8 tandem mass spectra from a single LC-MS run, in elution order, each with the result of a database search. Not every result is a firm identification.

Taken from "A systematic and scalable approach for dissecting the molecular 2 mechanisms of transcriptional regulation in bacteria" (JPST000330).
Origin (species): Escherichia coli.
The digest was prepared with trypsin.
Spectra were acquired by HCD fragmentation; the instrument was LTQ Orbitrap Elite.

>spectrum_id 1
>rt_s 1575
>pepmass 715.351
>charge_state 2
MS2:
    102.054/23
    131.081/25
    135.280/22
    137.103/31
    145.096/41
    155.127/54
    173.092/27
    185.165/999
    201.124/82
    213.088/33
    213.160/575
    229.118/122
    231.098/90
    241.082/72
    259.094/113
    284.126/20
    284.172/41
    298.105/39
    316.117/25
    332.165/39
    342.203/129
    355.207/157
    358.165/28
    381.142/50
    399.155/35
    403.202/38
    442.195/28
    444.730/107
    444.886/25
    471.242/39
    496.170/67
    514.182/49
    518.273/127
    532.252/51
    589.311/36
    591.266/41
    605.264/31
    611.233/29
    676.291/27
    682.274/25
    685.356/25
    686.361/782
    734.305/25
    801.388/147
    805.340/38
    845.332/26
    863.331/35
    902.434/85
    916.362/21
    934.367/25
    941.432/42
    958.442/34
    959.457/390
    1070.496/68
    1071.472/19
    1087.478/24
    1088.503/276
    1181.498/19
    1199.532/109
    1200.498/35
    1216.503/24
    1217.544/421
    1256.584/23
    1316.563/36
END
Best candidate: LVEEGTDPAYAEK(+8.01) (0.99)
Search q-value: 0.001
What each peak is:
m/z 102.054: immonium E
m/z 155.127: y1
m/z 185.165: a2
m/z 201.124: internal VE-28
m/z 213.088: internal DP
m/z 213.160: b2
m/z 229.118: internal VE
m/z 231.098: internal EE-28
m/z 241.082: internal EE-18
m/z 259.094: internal EE
m/z 284.126: internal DPA
m/z 284.172: y2
m/z 298.105: internal EEG-18
m/z 316.117: internal EEG
m/z 332.165: internal PAY
m/z 342.203: b3
m/z 355.207: y3
m/z 358.165: internal VEE
m/z 403.202: internal PAYA
m/z 471.242: b4
m/z 518.273: y4
m/z 589.311: y5
m/z 686.361: y6
m/z 801.388: y7
m/z 902.434: y8
m/z 959.457: y9
m/z 1070.496: y10-18
m/z 1071.472: y10-17
m/z 1088.503: y10
m/z 1199.532: y11-18
m/z 1217.544: y11

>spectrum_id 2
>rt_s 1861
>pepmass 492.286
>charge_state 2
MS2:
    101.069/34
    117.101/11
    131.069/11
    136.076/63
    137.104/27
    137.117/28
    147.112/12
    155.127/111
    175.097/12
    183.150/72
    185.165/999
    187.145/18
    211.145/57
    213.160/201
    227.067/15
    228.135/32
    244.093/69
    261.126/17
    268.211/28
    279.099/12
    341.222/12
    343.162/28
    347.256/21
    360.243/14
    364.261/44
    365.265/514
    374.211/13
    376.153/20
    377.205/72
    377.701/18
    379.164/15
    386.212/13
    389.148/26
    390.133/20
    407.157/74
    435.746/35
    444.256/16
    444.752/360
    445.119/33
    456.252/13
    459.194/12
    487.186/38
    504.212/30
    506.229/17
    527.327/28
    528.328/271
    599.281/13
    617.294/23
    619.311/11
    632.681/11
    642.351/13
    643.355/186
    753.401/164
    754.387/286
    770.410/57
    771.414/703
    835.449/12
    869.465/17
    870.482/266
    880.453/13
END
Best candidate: LVQDYPIK(+8.01) (0.99)
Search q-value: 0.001
What each peak is:
m/z 101.069: immonium Q
m/z 136.076: immonium Y
m/z 137.117: y1-18
m/z 155.127: y1
m/z 183.150: internal PI-28
m/z 185.165: a2
m/z 211.145: internal PI
m/z 213.160: b2
m/z 228.135: internal VQ
m/z 244.093: internal QD
m/z 261.126: internal YP
m/z 268.211: y2
m/z 279.099: internal DY
m/z 341.222: b3
m/z 343.162: internal VQD
m/z 347.256: y3-18
m/z 365.265: y3
m/z 374.211: internal YPI
m/z 376.153: internal DYP
m/z 377.205: y6-18(2+)
m/z 377.701: y6-17(2+)
m/z 386.212: y6(2+)
m/z 407.157: internal QDY
m/z 435.746: y7(2+)
m/z 504.212: internal QDYP
m/z 506.229: internal VQDY
m/z 528.328: y4
m/z 619.311: b5
m/z 643.355: y5
m/z 753.401: y6-18
m/z 754.387: y6-17
m/z 771.414: y6
m/z 870.482: y7

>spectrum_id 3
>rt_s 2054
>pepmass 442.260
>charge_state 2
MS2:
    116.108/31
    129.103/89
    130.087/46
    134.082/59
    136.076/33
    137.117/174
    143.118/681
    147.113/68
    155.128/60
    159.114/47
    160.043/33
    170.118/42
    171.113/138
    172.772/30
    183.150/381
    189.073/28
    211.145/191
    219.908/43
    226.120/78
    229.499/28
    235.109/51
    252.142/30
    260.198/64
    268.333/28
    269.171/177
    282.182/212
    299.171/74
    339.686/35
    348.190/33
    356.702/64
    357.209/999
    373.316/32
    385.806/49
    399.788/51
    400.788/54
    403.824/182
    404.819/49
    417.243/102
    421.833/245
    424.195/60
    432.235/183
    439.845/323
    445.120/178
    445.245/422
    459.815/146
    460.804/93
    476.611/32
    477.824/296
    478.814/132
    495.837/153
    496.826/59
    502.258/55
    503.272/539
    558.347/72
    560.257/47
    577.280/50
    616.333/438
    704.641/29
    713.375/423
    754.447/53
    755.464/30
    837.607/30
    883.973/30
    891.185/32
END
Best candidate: GLPLAYNK(+8.01) (0.99)
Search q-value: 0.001
What each peak is:
m/z 136.076: immonium Y
m/z 137.117: y1-18
m/z 143.118: a2
m/z 155.128: y1
m/z 171.113: b2
m/z 252.142: y4(2+)
m/z 269.171: y2
m/z 282.182: internal PLA
m/z 348.190: internal LAY
m/z 357.209: y6(2+)
m/z 432.235: y3
m/z 445.245: internal PLAY
m/z 503.272: y4

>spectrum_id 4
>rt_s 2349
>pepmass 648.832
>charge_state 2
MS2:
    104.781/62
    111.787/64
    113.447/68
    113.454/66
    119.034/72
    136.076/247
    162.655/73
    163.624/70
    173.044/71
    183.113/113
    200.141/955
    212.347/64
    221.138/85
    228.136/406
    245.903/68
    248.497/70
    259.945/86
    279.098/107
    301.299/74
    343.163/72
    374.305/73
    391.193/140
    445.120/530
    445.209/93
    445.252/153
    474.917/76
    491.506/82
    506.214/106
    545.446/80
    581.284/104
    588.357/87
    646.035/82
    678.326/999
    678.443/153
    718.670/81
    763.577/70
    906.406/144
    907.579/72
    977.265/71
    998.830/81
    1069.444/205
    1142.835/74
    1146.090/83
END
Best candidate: NLYDLPPEEAK(+8.01) (0.70) or none of these (0.30)
What each peak is:
m/z 136.076: immonium Y
m/z 200.141: a2
m/z 228.136: b2
m/z 391.193: b3
m/z 445.209: y8-17(2+)
m/z 506.214: b4
m/z 581.284: y5

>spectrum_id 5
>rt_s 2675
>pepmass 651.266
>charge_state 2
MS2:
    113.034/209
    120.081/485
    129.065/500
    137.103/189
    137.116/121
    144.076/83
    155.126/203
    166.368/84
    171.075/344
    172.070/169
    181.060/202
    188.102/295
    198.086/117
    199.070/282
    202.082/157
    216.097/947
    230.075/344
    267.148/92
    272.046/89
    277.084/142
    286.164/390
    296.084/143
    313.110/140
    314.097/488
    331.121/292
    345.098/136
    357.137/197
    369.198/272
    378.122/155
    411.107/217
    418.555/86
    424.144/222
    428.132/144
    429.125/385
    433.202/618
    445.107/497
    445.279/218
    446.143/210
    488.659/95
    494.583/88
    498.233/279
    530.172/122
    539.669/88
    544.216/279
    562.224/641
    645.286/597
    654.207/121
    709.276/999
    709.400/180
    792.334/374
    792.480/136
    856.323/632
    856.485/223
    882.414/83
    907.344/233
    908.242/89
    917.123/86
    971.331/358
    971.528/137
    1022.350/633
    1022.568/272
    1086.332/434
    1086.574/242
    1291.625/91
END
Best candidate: TNDDFFEM(+15.99)MK(+8.01) (0.90) or TNDDFFEMM(+15.99)K(+8.01) (0.10)
These differ only in where the modification sits.
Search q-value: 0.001
What each peak is, assuming the first:
m/z 120.081: immonium F
m/z 137.116: y1-18
m/z 155.126: y1
m/z 188.102: a2
m/z 198.086: b2-18
m/z 199.070: b2-17
m/z 216.097: b2
m/z 286.164: y2
m/z 313.110: b3-18
m/z 314.097: b3-17
m/z 331.121: b3
m/z 345.098: internal NDD
m/z 369.198: y3-64
m/z 378.122: internal DDF
m/z 424.144: internal FEM(+15.99)
m/z 428.132: b4-18
m/z 429.125: b4-17
m/z 433.202: y3
m/z 446.143: b4
m/z 544.216: y4-18
m/z 562.224: y4

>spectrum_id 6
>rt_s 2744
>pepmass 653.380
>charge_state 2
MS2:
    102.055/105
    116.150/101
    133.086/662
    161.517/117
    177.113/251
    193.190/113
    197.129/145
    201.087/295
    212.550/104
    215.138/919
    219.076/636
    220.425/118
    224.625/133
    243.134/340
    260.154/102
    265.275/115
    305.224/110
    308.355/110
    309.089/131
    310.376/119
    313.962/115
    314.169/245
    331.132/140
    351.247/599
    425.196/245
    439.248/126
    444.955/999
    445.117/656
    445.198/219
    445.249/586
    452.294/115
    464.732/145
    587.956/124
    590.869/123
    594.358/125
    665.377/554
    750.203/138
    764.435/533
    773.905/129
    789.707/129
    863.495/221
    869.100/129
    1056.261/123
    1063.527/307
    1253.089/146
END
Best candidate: ELAEVVAAATPVK(+8.01) (0.85) or none of these (0.15)
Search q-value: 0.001
What each peak is:
m/z 102.055: a1
m/z 215.138: a2
m/z 243.134: b2
m/z 314.169: b3
m/z 351.247: y3
m/z 425.196: b4-18
m/z 452.294: y4

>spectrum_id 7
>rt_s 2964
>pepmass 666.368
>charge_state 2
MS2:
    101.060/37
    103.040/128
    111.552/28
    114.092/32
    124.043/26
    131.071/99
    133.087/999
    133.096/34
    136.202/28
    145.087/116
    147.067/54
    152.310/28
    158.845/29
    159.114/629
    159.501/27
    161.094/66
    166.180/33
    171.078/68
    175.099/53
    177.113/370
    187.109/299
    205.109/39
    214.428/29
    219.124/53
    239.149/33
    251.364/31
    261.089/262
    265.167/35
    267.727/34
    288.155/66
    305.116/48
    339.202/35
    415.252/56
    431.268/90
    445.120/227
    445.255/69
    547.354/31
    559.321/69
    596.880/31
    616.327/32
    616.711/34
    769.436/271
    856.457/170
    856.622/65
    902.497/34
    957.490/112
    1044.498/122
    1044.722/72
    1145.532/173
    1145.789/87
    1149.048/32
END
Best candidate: SVTSTSPLQYLK(+8.01) (0.60) or none of these (0.40)
What each peak is:
m/z 159.114: a2
m/z 187.109: b2
m/z 288.155: b3
m/z 339.202: internal PLQ
m/z 431.268: y3
m/z 559.321: y4

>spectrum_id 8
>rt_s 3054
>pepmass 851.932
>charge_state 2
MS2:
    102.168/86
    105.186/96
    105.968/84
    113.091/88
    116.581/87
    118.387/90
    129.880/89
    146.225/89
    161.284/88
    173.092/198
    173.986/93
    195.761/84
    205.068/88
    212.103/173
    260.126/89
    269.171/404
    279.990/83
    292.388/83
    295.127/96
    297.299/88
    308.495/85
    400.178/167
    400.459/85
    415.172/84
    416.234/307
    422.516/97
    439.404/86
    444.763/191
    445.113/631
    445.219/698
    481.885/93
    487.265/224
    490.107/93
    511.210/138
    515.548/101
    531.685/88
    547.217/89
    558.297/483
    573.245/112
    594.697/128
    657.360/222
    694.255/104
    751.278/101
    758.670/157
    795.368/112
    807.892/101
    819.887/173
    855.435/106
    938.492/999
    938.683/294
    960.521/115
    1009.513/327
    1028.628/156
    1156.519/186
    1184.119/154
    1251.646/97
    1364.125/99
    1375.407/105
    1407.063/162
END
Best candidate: ATGTSEM(+15.99)APALVAAFGGK(+8.01) (0.90)
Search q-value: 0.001
What each peak is:
m/z 173.092: b2
m/z 212.103: b3-18
m/z 269.171: y3
m/z 400.178: b5-18
m/z 416.234: y4
m/z 487.265: y5
m/z 547.217: b6
m/z 558.297: y6
m/z 657.360: y7
m/z 694.255: b7
m/z 807.892: y17-17(2+)